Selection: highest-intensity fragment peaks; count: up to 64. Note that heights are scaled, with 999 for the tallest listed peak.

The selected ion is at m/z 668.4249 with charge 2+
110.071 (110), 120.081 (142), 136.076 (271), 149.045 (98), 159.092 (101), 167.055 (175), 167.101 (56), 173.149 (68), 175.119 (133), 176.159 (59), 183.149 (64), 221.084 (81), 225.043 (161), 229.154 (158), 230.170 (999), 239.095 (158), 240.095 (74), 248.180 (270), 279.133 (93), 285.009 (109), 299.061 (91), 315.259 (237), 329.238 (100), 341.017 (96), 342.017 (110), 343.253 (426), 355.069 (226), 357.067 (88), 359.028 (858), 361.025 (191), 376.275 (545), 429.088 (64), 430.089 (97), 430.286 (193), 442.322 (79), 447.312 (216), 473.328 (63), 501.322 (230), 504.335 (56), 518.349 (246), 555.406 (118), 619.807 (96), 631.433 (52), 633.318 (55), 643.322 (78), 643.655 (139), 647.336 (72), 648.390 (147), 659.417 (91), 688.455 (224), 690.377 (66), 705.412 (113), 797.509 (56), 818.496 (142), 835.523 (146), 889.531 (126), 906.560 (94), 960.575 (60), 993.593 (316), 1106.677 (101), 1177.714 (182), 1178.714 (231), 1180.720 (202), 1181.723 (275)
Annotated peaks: 120.081 [immonium F]; 230.170 [intact tag]; 315.259 [a1+]; 343.253 [b1+]; 376.275 [y1+]; 430.286 [b2+]; 447.312 [y2+]; 473.328 [a3+]; 501.322 [b3+]; 518.349 [y3+]; 631.433 [y4+]; 648.390 [b4+]; 659.417 [p-H2O++]; 688.455 [y5+]; 705.412 [b5+]; 818.496 [b6+]; 835.523 [y6+]; 889.531 [b7+]; 906.560 [y7+]; 960.575 [b8+]; 993.593 [y8+]
Suggested sequence: [TMT6plex]-LSAFGLAAK[TMT6plex]
Reliability: 0.99
Chemical formula: C57[13C]8H108N12[15N]2O15
Monoisotopic mass: 1334.8328 Da
Precursor error: +1.9 ppm
Intensity explained: 45%
Backbone bonds with an ion: 8 of 8
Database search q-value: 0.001
Protein's organism: Oceanidesulfovibrio marinus
Cleavage: one end was not made by the enzyme

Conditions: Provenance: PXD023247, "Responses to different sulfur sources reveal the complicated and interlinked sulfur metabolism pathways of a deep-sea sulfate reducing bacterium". The sample was obtained from Oceanidesulfovibrio marinus. The proteins underwent trypsin digestion. Which instrument and fragmentation? Q Exactive Plus and HCD.